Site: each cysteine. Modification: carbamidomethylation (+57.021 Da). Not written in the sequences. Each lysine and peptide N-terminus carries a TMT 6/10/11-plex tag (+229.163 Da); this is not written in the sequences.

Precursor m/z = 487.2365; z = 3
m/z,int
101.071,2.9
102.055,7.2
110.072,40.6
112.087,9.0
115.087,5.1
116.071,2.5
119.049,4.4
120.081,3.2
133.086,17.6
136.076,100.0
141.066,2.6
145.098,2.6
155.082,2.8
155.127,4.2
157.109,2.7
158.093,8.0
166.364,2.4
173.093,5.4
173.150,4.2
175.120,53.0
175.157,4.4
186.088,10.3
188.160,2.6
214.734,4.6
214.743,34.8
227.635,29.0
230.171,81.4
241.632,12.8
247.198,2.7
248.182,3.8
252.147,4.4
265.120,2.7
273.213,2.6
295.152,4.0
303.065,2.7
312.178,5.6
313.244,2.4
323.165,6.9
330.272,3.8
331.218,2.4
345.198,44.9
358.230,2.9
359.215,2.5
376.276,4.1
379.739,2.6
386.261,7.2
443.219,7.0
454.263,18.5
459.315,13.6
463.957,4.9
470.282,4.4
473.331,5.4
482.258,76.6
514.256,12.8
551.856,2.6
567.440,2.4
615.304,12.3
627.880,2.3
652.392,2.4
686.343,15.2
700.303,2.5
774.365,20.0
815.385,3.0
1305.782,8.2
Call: DHYEATAMHR
Reliability: 0.99
PTMs: only the fixed ones
Chemical formula: C59[13C]4H95N18[15N]O19S
Calculated monoisotopic mass: 1458.6877 Da
Precursor mass error: -0.0 ppm
Backbone bonds with an ion: 9 of 9
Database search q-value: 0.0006
Protein: 26S proteasome non-ATPase regulatory subunit 10 (PSMD10, O75832)
Organism: Homo sapiens
Interpreted peaks: y1+ = 175.120, y2+ = 312.178, y3+ = 443.219, y4+ = 514.256, y5+ = 615.304, y6+ = 686.343, y7+ = 815.385, b1+ = 345.198, b2+ = 482.258, b2++ = 241.632, b3++ = 323.165, b4+ = 774.365, y1-H2O+ = 157.109, y1-NH3+ = 158.093, y2-NH3+ = 295.152, a2+ = 454.263, internal-AT-CO = 145.098, internal-AT-H2O = 155.082, internal-AT = 173.093, Imm-E = 102.055, Imm-H = 110.072, Imm-R-NH3 = 112.087, Imm-Y = 136.076, cleaved tag = 230.171

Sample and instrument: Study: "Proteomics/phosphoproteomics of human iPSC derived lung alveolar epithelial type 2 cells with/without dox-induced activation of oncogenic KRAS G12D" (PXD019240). Source species: Homo sapiens. Sample details: strain: iPSC line with NKX2-1 GFP and SFTPC tdTomato reporters; material: iPSC-derived alveolar epithelial type 2 cells; genotype: doxycycline-inducible KRAS G12D in AAVS1; extract: whole proteome; tmt mix: doxycycline vs vehicle. Proteins were digested with trypsin. Instrument: Q Exactive HF-X. The software merged each recognised isotope cluster into one peak at charge 1.